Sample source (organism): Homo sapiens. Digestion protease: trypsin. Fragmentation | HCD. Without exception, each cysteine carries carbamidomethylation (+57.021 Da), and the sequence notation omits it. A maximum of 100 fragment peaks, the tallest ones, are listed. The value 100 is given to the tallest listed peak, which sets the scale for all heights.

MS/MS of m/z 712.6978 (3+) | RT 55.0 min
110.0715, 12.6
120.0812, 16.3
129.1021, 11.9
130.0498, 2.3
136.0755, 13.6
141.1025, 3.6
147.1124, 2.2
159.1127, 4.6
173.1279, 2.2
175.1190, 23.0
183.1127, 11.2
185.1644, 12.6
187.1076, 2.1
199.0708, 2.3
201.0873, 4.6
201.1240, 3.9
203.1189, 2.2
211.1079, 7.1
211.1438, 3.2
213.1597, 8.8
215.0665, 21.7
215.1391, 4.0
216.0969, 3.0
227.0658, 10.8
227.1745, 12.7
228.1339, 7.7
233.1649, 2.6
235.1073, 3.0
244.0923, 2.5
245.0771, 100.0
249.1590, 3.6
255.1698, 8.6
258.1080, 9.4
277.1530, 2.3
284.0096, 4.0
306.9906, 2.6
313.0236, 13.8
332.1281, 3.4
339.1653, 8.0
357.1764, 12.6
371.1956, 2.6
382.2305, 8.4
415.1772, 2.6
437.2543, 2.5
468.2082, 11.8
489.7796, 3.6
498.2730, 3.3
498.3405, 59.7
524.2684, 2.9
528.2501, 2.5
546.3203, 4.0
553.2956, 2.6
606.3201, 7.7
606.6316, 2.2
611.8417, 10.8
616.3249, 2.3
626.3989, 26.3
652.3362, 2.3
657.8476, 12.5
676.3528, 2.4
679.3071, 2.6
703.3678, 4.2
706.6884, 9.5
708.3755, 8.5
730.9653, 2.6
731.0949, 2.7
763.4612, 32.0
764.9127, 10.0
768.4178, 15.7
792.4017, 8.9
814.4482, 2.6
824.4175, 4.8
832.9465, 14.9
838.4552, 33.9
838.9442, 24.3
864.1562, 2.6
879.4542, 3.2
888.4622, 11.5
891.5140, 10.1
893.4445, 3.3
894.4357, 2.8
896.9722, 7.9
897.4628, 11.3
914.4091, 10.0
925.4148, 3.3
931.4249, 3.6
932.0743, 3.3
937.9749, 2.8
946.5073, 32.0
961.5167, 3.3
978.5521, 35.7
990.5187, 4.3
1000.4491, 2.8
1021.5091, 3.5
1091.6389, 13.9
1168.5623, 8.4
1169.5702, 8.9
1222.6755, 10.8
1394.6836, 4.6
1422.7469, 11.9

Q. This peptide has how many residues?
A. 18 residues long.

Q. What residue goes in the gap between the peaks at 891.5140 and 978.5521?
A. Here the gap is 87.0381, a match for serine (S) with its residue mass of 87.0320.

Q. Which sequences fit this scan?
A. {"[+42.0106]-DSVQEIAEMLSQHQPIIR": "almost certain"}

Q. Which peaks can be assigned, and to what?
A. 110.07 = imm. H | 130.05 = a1+ | 159.11 = internal SV-CO | 173.13 = internal LS-CO | 175.12 = y1+ | 183.11 = internal LS-H2O | 187.11 = internal SV | 201.09 = internal AE | 201.12 = internal LS | 211.14 = internal PI | 216.10 = internal SQ | 227.07 = b2-H2O+ | 227.17 = internal II | 228.13 = internal VQ | 245.08 = b2+ | 258.11 = internal QE | 332.13 = internal AEM | 339.17 = internal VQE-H2O | 357.18 = internal VQE | 371.20 = internal QEI | 382.23 = y6++ | 489.78 = y8++ | 498.34 = y4+ | 546.32 = y9++ | 611.84 = y10++ | 626.40 = y5+ | 676.35 = y11++ | 703.37 = y12-NH3++ | 706.69 = prec-H2O+++ | 763.46 = y6+ | 768.42 = y13++ | 824.42 = y14-NH3++ | 832.95 = y14++ | 888.46 = y15-NH3++ | 891.51 = y7+ | 896.97 = y15++ | 914.41 = b8+ | 946.51 = y16++ | 961.52 = y8-NH3+ | 978.55 = y8+ | 1091.64 = y9+ | 1222.68 = y10+ | 1422.75 = y12+

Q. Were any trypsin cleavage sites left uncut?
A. None were missed.